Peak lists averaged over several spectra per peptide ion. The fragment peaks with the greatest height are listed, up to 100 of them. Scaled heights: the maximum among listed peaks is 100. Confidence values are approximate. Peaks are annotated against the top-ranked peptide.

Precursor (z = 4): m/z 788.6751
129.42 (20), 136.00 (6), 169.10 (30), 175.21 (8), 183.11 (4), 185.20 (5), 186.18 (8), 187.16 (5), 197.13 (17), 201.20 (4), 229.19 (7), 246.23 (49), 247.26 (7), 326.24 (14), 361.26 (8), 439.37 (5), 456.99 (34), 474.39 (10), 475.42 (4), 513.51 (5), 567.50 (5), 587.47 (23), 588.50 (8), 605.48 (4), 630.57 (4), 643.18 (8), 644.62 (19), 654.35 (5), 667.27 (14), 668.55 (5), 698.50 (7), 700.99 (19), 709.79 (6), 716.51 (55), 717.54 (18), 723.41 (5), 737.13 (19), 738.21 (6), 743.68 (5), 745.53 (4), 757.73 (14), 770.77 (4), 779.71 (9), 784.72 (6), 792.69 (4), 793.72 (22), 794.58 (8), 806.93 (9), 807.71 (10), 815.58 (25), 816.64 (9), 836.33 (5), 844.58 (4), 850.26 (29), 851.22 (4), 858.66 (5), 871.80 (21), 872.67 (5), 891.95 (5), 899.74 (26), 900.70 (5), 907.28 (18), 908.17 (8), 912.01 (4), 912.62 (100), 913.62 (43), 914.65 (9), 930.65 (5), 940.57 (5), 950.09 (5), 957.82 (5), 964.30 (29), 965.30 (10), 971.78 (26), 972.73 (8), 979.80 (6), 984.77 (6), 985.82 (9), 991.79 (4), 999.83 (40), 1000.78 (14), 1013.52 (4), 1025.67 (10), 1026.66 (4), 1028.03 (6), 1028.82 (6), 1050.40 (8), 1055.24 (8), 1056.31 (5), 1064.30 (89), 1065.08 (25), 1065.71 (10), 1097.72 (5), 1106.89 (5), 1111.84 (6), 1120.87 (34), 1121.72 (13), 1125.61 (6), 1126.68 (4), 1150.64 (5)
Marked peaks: y1 +R at 175.21; y2 +A at 246.23; y3 +D at 361.26; y4 +I at 474.39; y5 +I at 587.47; y6 +E at 716.51; y7 +V at 815.58; y8 +P at 912.62; y8^2 at 456.99; y9 +L at 1025.67; y20^3 at 757.73; b2 +GK at 186.18; b10 at 1125.61; b13^2 +PLH at 737.13; b14^2 +I at 793.72; b15^2 +L at 850.26; b16^2 +V at 899.74; b17^2 +E at 964.30; b17^3 at 643.18; b18^2 +A at 999.83; b19^2 +E at 1064.30; b20^2 +L at 1120.87; y2-NH3 at 229.19; y6-H2O at 698.50; b2-NH3 at 169.10; b19-H2O^2 at 1055.24; y4 isotope at 475.42; y5 isotope at 588.50; y6 isotope at 717.54; y7 isotope at 816.64; y8 isotope at 913.62; y9 isotope at 1026.66
First choice: GKPGYEHLNEPLHILVEAELPVEIIDAR [firm, 99%]
Residues whose order the peaks leave open: G1-K2, P3-L8, N9-E10, P11-H13

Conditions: The material is from Zea mays. The method of fragmentation was HCD. MS2 resolution: low (0.5 m/z tolerance).